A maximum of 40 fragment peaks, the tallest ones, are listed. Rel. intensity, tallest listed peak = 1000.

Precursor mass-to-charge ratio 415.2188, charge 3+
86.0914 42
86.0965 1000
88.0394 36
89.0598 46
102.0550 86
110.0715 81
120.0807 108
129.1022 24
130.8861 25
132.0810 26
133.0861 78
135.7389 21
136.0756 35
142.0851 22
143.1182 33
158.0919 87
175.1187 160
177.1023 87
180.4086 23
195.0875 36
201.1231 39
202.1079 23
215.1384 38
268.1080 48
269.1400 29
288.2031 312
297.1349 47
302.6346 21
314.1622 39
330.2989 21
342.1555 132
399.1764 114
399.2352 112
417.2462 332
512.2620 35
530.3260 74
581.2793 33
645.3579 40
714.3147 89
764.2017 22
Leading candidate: (+57.02)-FHGLSDIELR
ID confidence: low
Could also be: FH(+57.02)GLSDIELR, very low
The doubt is over which residue is modified.
Assigned peaks (best match): y_1+ 175.1187, y_2+ 288.2031, y_3+ 417.2462, y_4+ 530.3260, y_5+ 645.3579, b_2+ 342.1555, b_3+ 399.1764, b_4+ 512.2620, b_6+ 714.3147, y_1-NH3+ 158.0919, y_3-H2O+ 399.2352, b_5-H2O+ 581.2793, a_1+ 177.1023, a_2+ 314.1622, internal-HG 195.0875, internal-LS 201.1231, imm(L/I) 86.0965, imm(D) 88.0394, imm(E) 102.0550, imm(H) 110.0715, imm(F) 120.0807

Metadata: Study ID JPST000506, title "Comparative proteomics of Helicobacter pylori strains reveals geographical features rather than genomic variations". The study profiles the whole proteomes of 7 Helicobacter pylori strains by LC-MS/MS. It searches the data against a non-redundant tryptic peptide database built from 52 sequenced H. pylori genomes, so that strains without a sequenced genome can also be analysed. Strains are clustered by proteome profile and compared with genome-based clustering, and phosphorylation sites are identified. The sample: organism: Helicobacter pylori. Proteolytic enzyme: trypsin.